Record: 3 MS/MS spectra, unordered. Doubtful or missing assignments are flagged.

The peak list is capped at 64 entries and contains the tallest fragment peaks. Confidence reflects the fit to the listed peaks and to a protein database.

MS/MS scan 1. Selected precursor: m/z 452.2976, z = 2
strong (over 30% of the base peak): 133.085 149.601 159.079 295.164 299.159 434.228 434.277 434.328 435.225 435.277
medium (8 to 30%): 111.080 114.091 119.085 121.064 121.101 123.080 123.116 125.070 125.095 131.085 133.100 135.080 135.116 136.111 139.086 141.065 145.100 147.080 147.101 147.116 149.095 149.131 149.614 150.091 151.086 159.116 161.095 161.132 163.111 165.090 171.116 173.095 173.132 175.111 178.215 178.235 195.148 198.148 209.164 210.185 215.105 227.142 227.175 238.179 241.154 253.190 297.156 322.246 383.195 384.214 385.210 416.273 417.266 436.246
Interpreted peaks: -
Suggested sequence: unassigned

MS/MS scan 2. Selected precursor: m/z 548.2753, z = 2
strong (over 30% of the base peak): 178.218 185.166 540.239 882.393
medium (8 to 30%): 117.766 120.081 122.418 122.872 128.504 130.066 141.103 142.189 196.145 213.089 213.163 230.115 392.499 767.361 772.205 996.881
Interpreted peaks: y6 767.361; y7 +D 882.393; b2 +LV 213.163; a2 185.166
Suggested sequence: LVDMM[+15.9949]ERGK via the M+1 peak
Estimated probability: 20%
Other candidates: LVDM[+15.9949]MERGK via the M+1 peak, 15%

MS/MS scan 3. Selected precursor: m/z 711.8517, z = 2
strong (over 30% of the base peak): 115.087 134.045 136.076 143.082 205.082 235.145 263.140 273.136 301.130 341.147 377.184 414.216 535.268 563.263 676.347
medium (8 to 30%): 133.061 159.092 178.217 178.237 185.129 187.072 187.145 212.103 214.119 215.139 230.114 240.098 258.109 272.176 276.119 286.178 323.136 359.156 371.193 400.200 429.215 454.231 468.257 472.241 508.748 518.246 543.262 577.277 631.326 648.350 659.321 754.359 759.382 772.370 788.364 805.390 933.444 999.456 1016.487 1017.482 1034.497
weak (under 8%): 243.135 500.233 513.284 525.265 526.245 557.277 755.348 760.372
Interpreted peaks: y1 +N[+0.9840] 134.045; y2 +A 205.082; y3 +A 276.119; b2 +YV 263.140; b3 +N 377.184; b4 +W 563.263; b5 +I 676.347; b6 +Q[+0.9840] 805.390; b7 +Q 933.444; b8 +T 1034.497; y2-H2O 187.072; y3-H2O 258.109; y4-H2O 371.193; y5-H2O 472.241; b5-NH3 659.321; b6-NH3 788.364; b8-H2O 1016.487; a2 235.145; a4 535.268; a5 648.350; int(AA-CO) 115.087; int(AA) 143.082; int(IA) 185.129; int(TI-CO) 187.145; int(QT-H2O) 212.103; int(VN) 214.119; int(TI) 215.139; int(QT) 230.114; int(IQ[+0.9840]) 243.135; int(NW-CO) 273.136; int(TIA) 286.178; int(NW) 301.130; int(Q[+0.9840]QT-H2O) 341.147; int(Q[+0.9840]QT) 359.156; int(VNW) 400.200; int(NWI) 414.216; int(WIQ[+0.9840]) 429.215; int(VNWI) 513.284; int(WIQ[+0.9840]Q) 557.277; immonium Y 136.076; immonium W 159.092; b8-H2O isotope 1017.482
Suggested sequence: YVNWIQ[+0.9840]QTIAAN[+0.9840]
Estimated probability: 98%

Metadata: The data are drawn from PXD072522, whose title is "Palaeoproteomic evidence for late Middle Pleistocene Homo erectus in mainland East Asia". Sample details: method: data-dependent acquisition. The proteins had been digested by trypsin. Fragmentation | HCD.